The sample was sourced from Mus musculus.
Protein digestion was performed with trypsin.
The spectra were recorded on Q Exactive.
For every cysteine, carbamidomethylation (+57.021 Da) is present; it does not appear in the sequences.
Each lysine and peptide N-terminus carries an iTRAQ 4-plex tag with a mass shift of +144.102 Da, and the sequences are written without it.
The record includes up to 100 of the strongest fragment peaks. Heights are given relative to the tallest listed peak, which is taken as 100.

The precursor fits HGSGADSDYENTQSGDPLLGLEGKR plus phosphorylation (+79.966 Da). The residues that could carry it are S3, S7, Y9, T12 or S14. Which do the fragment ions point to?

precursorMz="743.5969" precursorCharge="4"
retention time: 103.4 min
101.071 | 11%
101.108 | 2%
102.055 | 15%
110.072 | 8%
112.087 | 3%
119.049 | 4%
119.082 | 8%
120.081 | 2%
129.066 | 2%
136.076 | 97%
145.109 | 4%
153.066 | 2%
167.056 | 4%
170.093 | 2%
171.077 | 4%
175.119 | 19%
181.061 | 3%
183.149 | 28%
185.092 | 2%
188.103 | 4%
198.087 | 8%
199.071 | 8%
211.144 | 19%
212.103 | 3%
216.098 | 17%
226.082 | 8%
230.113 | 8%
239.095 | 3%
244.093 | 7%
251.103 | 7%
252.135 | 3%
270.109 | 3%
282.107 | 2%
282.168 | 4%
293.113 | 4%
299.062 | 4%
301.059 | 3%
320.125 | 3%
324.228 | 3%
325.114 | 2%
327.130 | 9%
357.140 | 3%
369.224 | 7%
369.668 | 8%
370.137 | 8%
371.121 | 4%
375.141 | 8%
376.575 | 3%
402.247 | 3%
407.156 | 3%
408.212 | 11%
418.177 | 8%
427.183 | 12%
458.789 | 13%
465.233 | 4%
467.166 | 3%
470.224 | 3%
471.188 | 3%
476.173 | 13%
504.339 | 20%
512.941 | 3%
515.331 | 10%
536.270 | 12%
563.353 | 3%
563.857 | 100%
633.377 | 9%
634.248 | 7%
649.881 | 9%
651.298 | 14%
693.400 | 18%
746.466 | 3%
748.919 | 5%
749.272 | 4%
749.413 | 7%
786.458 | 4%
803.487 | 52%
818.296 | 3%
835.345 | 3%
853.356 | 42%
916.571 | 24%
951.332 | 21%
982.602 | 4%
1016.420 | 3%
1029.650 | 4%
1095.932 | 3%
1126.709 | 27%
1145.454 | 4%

Modified at S3: HGS[Phospho]GADSDYENTQSGDPLLGLEGKR. On the basis of b_6^2+ at 375.141, b_5 at 634.248 and b_6 at 749.272, the site that fits is S3, not S7. The ions b_6^2+ at 375.141, b_8^2+ at 476.173 and b_8 at 951.332 fit S3 and not Y9. Agreement with b_6^2+ at 375.141, b_8^2+ at 476.173 and b_8 at 951.332 is found for S3 but not for T12.

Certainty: very high, 99%
Peak labels:
* 101.07 = imm(Q)
* 102.06 = imm(E)
* 110.07 = imm(H)
* 112.09 = imm(R-17)
* 129.07 = internal-GA
* 136.08 = imm(Y)
* 145.11 = whole tag
* 175.12 = y_1
* 183.15 = internal-PL-28
* 188.10 = internal-NT-28
* 198.09 = internal-NT-18
* 211.14 = internal-PL
* 212.10 = internal-TQ-18
* 216.10 = internal-NT
* 226.08 = internal-EN-18
* 230.11 = internal-TQ
* 244.09 = internal-EN
* 270.11 = internal-GDP
* 282.11 = b_4^2+
* 282.17 = b_1
* 293.11 = internal-YE
* 324.23 = internal-PLL
* 357.14 = internal-SGDP
* 369.67 = b_7-98^2+
* 375.14 = b_6^2+
* 402.25 = y_6^2+
* 407.16 = internal-YEN
* 408.21 = b_3-98
* 427.18 = b_8-98^2+
* 458.79 = y_7^2+
* 465.23 = b_4-98
* 467.17 = b_8-18^2+
* 476.17 = b_8^2+
* 504.34 = y_3
* 515.33 = y_8^2+
* 536.27 = b_5-98
* 563.86 = y_9^2+
* 633.38 = y_4
* 634.25 = b_5
* 649.88 = y_11^2+
* 651.30 = b_6-98
* 693.40 = y_12^2+
* 746.47 = y_5
* 748.92 = y_13-17^2+
* 749.27 = b_6
* 786.46 = y_6-17
* 803.49 = y_6
* 818.30 = b_7-18
* 853.36 = b_8-98
* 916.57 = y_7
* 951.33 = b_8
* 1016.42 = b_9-98
* 1029.65 = y_8
* 1126.71 = y_9
* 1145.45 = b_10-98